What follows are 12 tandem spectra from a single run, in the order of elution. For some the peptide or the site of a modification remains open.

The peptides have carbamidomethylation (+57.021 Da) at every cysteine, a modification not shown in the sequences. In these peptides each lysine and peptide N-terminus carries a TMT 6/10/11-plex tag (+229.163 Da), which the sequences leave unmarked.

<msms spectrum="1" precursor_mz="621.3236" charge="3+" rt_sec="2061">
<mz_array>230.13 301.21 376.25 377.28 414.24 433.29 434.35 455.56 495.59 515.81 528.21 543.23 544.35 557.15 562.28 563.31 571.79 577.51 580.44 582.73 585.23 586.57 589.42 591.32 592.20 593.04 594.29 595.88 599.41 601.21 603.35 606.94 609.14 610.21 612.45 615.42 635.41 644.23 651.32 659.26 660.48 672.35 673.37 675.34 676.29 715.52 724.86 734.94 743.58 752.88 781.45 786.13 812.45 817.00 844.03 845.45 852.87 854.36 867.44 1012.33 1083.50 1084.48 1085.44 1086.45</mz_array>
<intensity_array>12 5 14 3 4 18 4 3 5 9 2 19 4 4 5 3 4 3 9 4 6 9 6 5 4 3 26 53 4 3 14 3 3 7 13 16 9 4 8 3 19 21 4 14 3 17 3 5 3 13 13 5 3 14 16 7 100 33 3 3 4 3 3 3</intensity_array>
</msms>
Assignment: unknown
Precursor neutral mass: 1860.949 Da

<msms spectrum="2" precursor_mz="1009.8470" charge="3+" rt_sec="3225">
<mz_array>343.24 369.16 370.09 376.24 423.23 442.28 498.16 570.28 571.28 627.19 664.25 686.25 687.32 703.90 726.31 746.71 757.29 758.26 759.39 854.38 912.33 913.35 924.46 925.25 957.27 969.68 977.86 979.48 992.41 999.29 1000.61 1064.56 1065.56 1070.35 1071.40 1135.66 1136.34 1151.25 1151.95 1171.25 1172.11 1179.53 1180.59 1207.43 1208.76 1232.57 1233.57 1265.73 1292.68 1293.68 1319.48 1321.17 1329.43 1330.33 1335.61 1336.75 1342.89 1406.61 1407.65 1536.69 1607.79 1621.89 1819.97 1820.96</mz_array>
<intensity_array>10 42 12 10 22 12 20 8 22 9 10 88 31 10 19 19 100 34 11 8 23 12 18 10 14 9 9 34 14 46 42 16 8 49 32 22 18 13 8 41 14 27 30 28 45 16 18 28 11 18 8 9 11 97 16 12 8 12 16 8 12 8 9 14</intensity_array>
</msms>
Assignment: IVEDAPPIDLQAEAQ[Deamidated]HASGEVEEPPR
Match probability: 0.40
Other candidates: IVEDAPPIDLQAEAQHASGEVEEPPR picked at isotope +1 [0.30]; IVEDAPPIDLQ[Deamidated]AEAQHASGEVEEPPR [0.10]
Protein match: DNA-directed RNA polymerase II subunit RPB2 (POLR2B, P30876)
Precursor neutral mass: 3026.519 Da
Peak identities (best match):
757.29	b5
1330.33	b23^2+
686.25	b4
1070.35	y10
999.29	y9
369.16	y3
1171.25	y22^2+
979.48	b16^2+
758.26	b5 M+1
1071.40	y10 M+1
687.32	b4 M+1
1207.43	y11
1265.73	b22^2+
1179.53	b9
912.33	y8
571.28	b3
498.16	y4
726.31	y6
1293.68	y24^2+
1136.34	y21^2+
1407.65	y13
1064.56	b8
1820.96	b15
370.09	y3 M+1
913.35	y8 M+1
442.28	b2
1292.68	b10
343.24	b1
1321.17	b23-H2O^2+
627.19	y5
1536.69	y14
1342.89	y25^2+
1151.95	b20^2+
854.38	b6
1319.48	y12-NH3
1065.56	b8 M+1

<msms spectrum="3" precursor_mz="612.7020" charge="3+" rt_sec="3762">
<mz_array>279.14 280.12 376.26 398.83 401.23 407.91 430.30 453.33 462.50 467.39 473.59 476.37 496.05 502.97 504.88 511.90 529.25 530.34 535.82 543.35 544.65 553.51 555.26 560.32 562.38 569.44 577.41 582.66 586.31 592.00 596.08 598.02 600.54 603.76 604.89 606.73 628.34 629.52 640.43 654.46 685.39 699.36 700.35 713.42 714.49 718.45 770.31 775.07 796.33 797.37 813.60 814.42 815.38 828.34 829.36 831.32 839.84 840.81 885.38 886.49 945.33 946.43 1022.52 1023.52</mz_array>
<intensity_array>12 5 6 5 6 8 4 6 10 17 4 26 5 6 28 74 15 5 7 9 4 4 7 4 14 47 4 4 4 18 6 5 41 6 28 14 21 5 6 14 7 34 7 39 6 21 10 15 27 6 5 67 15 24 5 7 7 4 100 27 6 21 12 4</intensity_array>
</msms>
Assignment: SLLGLTHGEAVQLLR
Match probability: 0.99
Formula: C79[13C]4H143N22[15N]O23
Calculated mass: 1835.0832 Da
Share of listed intensity explained: 76%
Bond coverage: 12 of 14
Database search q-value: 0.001
Protein match: Protein scribble homolog (SCRIB, Q14160)
Precursor neutral mass: 1835.084 Da
Peak identities:
885.38	y8
511.90	y9^2+
814.42	b6
569.44	b9^2+
713.42	b5
699.36	y6
604.89	b10^2+
504.88	b8^2+
796.33	b6-H2O
886.49	y8 M+1
476.37	b7^2+
828.34	y7
628.34	y5
718.45	b12^2+
467.39	b7-H2O^2+
775.07	b13^2+
815.38	b6 M+1
529.25	y4
606.73	precursor-H2O^3+
654.46	b11^2+
562.38	y10^2+
1022.52	y9
543.35	b3
831.32	b14^2+
685.39	a5
700.35	y6 M+1
401.23	y3
714.49	b5 M+1
797.37	b6-H2O M+1
530.34	y4 M+1
829.36	y7 M+1
629.52	y5 M+1
1023.52	y9 M+1
430.30	b2

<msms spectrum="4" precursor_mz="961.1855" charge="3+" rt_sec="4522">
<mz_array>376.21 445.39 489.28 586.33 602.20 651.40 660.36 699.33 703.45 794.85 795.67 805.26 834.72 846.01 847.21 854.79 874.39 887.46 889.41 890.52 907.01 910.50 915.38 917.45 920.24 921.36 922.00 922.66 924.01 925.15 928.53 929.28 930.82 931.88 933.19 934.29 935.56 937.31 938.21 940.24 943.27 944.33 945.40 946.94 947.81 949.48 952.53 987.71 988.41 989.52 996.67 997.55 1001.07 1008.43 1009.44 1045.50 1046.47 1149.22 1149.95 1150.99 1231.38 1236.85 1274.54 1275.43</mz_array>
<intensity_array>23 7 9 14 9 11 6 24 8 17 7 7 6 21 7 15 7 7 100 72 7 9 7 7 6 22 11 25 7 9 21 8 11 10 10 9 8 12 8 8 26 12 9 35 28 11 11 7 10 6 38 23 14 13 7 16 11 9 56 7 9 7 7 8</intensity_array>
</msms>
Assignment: QFSPTMSPTLSSITQGVPLDTSK picked at isotope +1
Match probability: 0.80
Precursor neutral mass: 2880.535 Da (M+1 peak)
Peak identities:
889.41	y6
890.52	y6 M+1
1149.95	b20-H2O^2+
996.67	b17^2+
946.94	b16^2+
376.21	y1
921.36	b6
794.85	b13-H2O^2+
1045.50	y8
1008.43	b7
1046.47	y8 M+1
988.41	y7
1274.54	y10
1009.44	b7 M+1
989.52	y7 M+1

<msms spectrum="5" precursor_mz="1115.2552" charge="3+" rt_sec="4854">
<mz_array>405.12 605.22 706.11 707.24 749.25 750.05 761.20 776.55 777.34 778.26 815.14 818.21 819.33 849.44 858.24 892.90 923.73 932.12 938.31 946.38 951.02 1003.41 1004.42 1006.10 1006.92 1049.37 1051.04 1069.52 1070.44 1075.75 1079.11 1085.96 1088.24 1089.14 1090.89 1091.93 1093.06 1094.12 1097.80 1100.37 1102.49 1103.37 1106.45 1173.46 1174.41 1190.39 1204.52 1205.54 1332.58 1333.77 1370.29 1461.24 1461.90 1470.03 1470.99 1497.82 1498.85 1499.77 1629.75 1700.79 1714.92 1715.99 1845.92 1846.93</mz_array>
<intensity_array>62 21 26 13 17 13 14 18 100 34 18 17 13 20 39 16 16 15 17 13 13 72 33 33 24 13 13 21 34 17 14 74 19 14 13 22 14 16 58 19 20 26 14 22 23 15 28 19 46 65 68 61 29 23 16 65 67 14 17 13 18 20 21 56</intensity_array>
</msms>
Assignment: ESFLAPSSGVQPTLAMPN[Deamidated]IAVGQNVTVTER
Match probability: 0.30
Other candidates: ESFLAPSSGVQ[Deamidated]PTLAMPNIAVGQNVTVTER [0.30]
Precursor neutral mass: 3342.744 Da
Peak identities (best match):
777.34	b5
1085.96	b19^2+
1003.41	y9
1370.29	b25^2+
1498.85	y14
405.12	y3
1461.24	b27-H2O^2+
1332.58	b11
858.24	b15^2+
1070.44	y20^2+
778.26	b5 M+1
1004.42	y9 M+1
1204.52	b10
1470.03	b27^2+
1173.46	y11
1845.92	b16
605.22	y5
1715.99	b15 M+1
1102.49	y10
1205.54	b10 M+1
815.14	y15^2+
1714.92	b15
1629.75	y15
818.21	y7
923.73	b16^2+
1499.77	y14 M+1
946.38	y8
1700.79	y16

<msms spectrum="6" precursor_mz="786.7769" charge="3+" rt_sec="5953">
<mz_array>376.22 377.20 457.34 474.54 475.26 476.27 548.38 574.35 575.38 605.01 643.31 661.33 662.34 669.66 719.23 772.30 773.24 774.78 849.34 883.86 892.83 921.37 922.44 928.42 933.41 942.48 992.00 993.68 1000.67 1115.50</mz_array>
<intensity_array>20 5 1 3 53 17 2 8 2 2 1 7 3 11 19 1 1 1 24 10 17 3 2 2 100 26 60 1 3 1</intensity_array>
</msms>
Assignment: N[Deamidated]PHVALYALEVMESVVK
Match probability: 0.85
Formula: C102[13C]8H178N22[15N]2O30S
Calculated mass: 2357.3071 Da
Share of listed intensity explained: 92%
Bond coverage: 6 of 16
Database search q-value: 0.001
Protein match: Hepatocyte growth factor-regulated tyrosine kinase substrate (HGS, O14964)
Precursor neutral mass: 2357.309 Da
Peak identities:
933.41	b15-H2O^2+
992.00	b16^2+
475.26	y2
942.48	b15^2+
849.34	b13^2+
376.22	y1
719.23	b11^2+
892.83	b14^2+
476.27	y2 M+1
669.66	b10^2+
883.86	b14-H2O^2+
574.35	y3
377.20	y1 M+1
921.37	y6
922.44	y6 M+1

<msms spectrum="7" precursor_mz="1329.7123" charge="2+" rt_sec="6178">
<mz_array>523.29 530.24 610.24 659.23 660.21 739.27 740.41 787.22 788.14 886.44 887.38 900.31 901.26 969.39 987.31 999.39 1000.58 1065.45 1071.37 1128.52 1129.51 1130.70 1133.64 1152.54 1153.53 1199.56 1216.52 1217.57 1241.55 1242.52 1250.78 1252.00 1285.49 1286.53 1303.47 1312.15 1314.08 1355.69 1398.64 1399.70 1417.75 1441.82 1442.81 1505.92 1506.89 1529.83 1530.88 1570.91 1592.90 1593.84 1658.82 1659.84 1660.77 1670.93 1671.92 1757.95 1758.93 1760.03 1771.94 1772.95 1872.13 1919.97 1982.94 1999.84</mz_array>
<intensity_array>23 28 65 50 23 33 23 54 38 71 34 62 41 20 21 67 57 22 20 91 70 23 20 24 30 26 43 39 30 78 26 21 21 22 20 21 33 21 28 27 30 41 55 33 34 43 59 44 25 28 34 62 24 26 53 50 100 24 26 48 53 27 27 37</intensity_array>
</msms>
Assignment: YHEQLSTQ[Deamidated]SLIELFESFK
Match probability: 0.70
Other candidates: YHEQLSTQSLIELFESFK picked at isotope +1 [0.20]
Protein match: Clathrin heavy chain 1 (CLTC, Q00610)
Precursor neutral mass: 2657.410 Da
Peak identities (best match):
1758.93	y13
1128.52	y7
886.44	y5
1129.51	y7 M+1
999.39	y6
610.24	y3
1659.84	b12
900.31	b5
1530.88	b11
787.22	b4
1671.92	y12
1872.13	y14
659.23	b3
1772.95	b13
1570.91	y11
901.26	b5 M+1
1441.82	y10
1999.84	y15
887.38	y5 M+1
739.27	y4
1417.75	b10
1241.55	y8
530.24	b2
1919.97	b14
1982.94	y15-NH3
1199.56	b8-H2O
1760.03	y13 M+1
1660.77	b12 M+1
523.29	y2
660.21	b3 M+1
1286.53	b9-H2O
1065.45	y16^2+
987.31	b6
969.39	b6-H2O
1071.37	b7-NH3
1133.64	y17^2+

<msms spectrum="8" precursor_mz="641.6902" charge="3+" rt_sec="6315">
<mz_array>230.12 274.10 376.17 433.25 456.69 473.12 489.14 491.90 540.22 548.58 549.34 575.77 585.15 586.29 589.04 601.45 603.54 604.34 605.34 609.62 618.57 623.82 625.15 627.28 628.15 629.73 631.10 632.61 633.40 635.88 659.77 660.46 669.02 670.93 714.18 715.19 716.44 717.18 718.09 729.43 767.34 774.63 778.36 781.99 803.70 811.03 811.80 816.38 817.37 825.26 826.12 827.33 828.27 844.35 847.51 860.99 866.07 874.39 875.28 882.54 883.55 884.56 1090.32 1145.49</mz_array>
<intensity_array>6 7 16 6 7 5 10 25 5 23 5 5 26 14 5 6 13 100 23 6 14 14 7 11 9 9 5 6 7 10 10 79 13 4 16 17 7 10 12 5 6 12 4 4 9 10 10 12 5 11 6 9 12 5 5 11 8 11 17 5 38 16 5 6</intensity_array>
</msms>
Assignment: CVDLVIQELINTVR, carrying a sodium ion in place of a proton (+21.982 Da) at an undetermined site
Match probability: 0.90
Protein match: Dynamin-2 (DNM2, P50570)
Precursor neutral mass: 1922.049 Da
Peak identities:
604.34	b3 or y10^2+
660.46	y11^2+
875.28	b13^2+
715.19	y6
718.09	y12^2+ or b10^2+
816.38	b5
825.26	b12^2+
635.88	precursor-H2O^3+
717.18	b4
489.14	y4 or b2
866.07	b13-H2O^2+
274.10	y2
767.34	y13^2+
817.37	b5 M+1

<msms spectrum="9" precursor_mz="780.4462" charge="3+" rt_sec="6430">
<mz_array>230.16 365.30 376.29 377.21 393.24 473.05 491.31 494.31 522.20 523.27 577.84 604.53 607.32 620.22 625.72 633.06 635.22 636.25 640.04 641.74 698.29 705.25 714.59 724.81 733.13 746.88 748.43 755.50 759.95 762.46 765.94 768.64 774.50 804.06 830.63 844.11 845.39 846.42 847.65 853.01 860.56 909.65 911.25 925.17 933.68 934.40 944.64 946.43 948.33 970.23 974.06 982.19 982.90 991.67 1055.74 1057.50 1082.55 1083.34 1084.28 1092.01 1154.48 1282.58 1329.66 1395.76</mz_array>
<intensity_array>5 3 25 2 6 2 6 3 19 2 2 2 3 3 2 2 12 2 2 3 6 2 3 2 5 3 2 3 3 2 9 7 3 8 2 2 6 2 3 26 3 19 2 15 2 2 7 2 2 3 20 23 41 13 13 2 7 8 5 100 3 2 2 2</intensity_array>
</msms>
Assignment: unknown
Precursor neutral mass: 2338.317 Da

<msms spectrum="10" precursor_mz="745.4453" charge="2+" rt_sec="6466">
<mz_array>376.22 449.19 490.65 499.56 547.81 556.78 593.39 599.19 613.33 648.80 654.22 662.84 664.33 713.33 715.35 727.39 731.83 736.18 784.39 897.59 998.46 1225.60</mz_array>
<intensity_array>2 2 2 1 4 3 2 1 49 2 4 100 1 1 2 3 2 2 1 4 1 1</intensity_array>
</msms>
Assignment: LAVAEALTNLVF
Match probability: 0.90
Formula: C67[13C]4H117N14[15N]O19
Calculated mass: 1488.8755 Da
Share of listed intensity explained: 5%
Bond coverage: 2 of 11
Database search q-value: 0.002
Protein match: Phosphoribosylformylglycinamidine synthase (PFAS, O15067)
Precursor neutral mass: 1488.876 Da
Peak identities:
897.59	b7
593.39	y5
736.18	precursor-H2O^2+
784.39	b6

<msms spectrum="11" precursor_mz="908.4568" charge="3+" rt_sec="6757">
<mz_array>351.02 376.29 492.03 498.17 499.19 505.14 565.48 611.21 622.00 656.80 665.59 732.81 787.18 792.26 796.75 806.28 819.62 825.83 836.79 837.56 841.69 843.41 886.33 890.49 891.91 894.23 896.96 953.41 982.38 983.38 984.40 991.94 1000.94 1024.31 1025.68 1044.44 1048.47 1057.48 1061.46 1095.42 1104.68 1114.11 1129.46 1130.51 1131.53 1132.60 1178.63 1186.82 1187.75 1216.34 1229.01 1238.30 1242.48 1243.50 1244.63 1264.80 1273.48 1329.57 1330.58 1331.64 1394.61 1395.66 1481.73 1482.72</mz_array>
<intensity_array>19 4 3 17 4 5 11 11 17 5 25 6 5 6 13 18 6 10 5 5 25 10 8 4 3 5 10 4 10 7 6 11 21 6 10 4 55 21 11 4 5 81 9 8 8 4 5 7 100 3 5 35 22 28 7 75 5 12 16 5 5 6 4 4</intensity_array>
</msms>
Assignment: FDVFEDFISPTTAAQTLLFTAC
Match probability: 0.90
Formula: C123[13C]4H188N25[15N]O38S
Calculated mass: 2722.3403 Da
Share of listed intensity explained: 32%
Bond coverage: 11 of 21
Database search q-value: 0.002
Protein match: Importin-7 (IPO7, O95373)
Precursor neutral mass: 2722.349 Da
Peak identities:
1048.47	b17-H2O^2+
1242.48	b8
1000.94	b16^2+
1057.48	b17^2+
351.02	y3
806.28	b12-H2O^2+ or b12-NH3^2+
498.17	y4
1329.57	b9
611.21	y5
991.94	b16-H2O^2+ or b16-NH3^2+
982.38	b6
1129.46	b7
886.33	b14^2+
1130.51	b7 M+1
983.38	b6 M+1
1024.31	y9
1104.68	b18-H2O^2+
1394.61	y13
499.19	y4 M+1
1482.72	y14 M+1
1481.73	y14
953.41	y8
1095.42	y10

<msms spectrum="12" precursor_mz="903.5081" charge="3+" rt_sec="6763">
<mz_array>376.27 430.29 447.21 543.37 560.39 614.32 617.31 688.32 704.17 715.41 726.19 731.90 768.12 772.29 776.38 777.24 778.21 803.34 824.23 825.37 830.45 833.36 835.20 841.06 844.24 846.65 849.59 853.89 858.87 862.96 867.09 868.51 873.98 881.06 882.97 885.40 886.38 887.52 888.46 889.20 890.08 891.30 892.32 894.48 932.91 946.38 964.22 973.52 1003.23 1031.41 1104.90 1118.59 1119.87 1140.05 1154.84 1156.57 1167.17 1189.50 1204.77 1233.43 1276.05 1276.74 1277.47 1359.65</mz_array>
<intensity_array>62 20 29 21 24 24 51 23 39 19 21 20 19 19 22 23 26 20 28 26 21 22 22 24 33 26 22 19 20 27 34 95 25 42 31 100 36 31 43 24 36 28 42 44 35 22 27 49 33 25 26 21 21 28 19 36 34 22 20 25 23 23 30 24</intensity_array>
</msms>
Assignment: none found
Precursor neutral mass: 2707.502 Da

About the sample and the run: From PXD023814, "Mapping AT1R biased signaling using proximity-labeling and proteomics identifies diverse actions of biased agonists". Taxon: Homo sapiens. The study maps proteins near the angiotensin II type 1 receptor (AT1R) after stimulation with six ligands of different bias (full agonist, partial agonist, G protein-biased and beta-arrestin-biased agonists) at 90 s, 10 min and 60 min, using APEX peroxidase proximity labeling in receptor-overexpressing cells. Biotinylated proteins were enriched and quantified by multiplexed TMT proteomics, with four independent experiments per time point. Sample conditions: material: cells (streptavidin-enriched proximity-labeled proteins); genotype: doxycycline-inducible AT1R-APEX overexpression; extract: biotin-streptavidin enrichment; method: TMT multiplexed labeling, Orbitrap. The protein sample was treated with trypsin for digestion. Precursors were fragmented using CID. Low-resolution MS/MS; allow 0.5 m/z on fragment masses.